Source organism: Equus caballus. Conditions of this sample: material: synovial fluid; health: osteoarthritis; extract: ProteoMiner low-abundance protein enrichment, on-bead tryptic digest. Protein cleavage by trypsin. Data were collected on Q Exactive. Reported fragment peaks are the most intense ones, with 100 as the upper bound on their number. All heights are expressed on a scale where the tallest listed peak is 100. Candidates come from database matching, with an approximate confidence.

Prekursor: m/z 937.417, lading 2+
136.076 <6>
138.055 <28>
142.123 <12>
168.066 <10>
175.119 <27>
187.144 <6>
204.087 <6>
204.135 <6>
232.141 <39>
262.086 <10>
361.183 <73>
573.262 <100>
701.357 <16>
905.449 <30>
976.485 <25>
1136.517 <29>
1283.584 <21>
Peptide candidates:
#1 ITDNM(ox)FC(cam)AGFKPDEGR	99%
Mods: oxidation on M5 and carbamidomethylation on C7 | Chemical formula: C79H120N22O27S2 | Taxon: Equus caballus | Neutral mass: 1872.819 Da
Labelled peaks:
ion	m/z
y1+	175.119
a2+	187.144
y2+	232.141
int NM(ox)	262.086
y3+	361.183
y5+	573.262
y6+	701.357
y8+	905.449
y9+	976.485
y10+	1136.517
y11+	1283.584